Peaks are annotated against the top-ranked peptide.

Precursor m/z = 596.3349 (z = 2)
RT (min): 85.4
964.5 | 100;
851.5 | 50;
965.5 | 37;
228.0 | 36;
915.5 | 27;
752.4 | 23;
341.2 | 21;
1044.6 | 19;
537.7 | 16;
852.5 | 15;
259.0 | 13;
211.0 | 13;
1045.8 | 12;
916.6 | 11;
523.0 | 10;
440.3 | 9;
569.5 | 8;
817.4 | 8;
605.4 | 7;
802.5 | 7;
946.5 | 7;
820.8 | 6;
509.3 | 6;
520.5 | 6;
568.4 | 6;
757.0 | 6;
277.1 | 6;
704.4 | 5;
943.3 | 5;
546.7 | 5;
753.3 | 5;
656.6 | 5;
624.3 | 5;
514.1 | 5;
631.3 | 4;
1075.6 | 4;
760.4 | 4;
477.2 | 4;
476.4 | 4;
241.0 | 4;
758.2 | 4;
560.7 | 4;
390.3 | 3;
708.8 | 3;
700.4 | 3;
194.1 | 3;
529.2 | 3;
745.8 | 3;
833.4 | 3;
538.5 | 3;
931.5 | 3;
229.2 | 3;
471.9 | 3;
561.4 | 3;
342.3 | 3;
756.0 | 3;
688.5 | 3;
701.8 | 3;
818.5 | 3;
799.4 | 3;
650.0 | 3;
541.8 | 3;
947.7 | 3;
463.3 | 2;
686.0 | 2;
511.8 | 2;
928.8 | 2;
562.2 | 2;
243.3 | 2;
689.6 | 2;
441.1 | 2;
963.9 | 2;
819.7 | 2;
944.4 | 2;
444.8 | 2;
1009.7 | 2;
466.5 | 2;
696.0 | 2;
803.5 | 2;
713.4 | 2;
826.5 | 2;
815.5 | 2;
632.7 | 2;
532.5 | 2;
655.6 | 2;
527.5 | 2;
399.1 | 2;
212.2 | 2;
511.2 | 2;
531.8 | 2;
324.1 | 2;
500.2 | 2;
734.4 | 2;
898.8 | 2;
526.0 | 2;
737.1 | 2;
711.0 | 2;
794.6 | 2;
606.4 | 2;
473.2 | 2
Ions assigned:
964.5 y8
851.5 y7
965.5 y8 iso1
228.0 b2
915.5 b8
752.4 y6
341.2 b3
1044.6 b9
537.7 y9-H2O++
852.5 y7 iso1
259.0 y2-H2O
211.0 b2-NH3
916.6 b8 iso1
523.0 b9++
440.3 b4
802.5 b7
946.5 y8-H2O
568.4 b5
277.1 y2
753.3 y6 iso1
624.3 y5
1075.6 y9-NH3
833.4 y7-H2O
947.7 y8-H2O iso1
441.1 b4 iso1
803.5 b7 iso1
Possible peptides:
  VQIVKSFLEE: 0.99
Mods: none | Molecular formula: C55H90N12O17 | Source protein: Uncharacterized ubiquitin-like protein C800.12c (SPBC800.12c, Q9HGL0) | Species: Schizosaccharomyces pombe | Neutral mass: 1190.655 Da | Order not shown by the fragments: V1-Q2, S6-F7

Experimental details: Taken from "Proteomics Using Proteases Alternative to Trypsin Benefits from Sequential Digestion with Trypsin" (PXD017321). The biological material was derived from Schizosaccharomyces pombe OY26. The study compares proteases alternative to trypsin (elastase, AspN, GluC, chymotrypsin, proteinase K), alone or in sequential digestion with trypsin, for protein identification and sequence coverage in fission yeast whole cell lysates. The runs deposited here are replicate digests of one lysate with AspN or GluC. The sample: strain: oy26; material: whole cell lysate; extract: in-gel digest with GluC. Digestion enzyme: Glu-C. The fragmentation method was CID, and the measurements were made on LTQ Orbitrap Elite. Fragment tolerance: 0.5 m/z.